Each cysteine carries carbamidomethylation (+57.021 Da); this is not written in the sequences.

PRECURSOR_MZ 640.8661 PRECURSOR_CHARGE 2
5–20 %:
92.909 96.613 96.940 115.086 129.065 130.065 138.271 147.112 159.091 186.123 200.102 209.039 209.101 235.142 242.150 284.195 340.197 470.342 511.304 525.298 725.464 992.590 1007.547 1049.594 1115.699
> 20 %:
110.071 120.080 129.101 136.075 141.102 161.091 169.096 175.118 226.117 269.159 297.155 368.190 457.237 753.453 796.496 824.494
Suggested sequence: LREALGLAPAGAAA
Match confidence: high, 90%
Other contenders: none
Molecular formula: C56H97N17O17 | Precursor error: -5.6 ppm | Intensity explained: 52% | Source protein: DNA polymerase III subunit delta' (holB, A0A0K2GFV6) | Location: 351-364 | Observed mass: 1279.718 Da | Order not fixed by the main ion series: L1-L7, P9-A10
Ion assignments:
  161.091 y(2)
  457.237 y(6)
  753.453 b(7)
  824.494 b(8)
  992.590 b(10)
  1049.594 b(11)
  525.298 b(11)^2
  725.464 a(7)
  796.496 a(8)
  200.102 internal-AGA
  226.117 internal-PAG
  242.150 internal-ALG
  284.195 internal-LGL
  297.155 internal-APAG
  368.190 internal-PAGAA

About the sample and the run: Sampled organism(s): Nitrospira moscoviensis. Experimental condition: run type: fraction series; strain: M-1; genome: NZ_CP011801.1; material: cells; medium: NOB mineral salts medium with nitrite; setting: membrane bioreactor, steady state; extract: soluble protein fraction, high pH reversed-phase fractionated; fraction: high pH fraction 5. Digestion protease: trypsin. Data acquired on Q Exactive.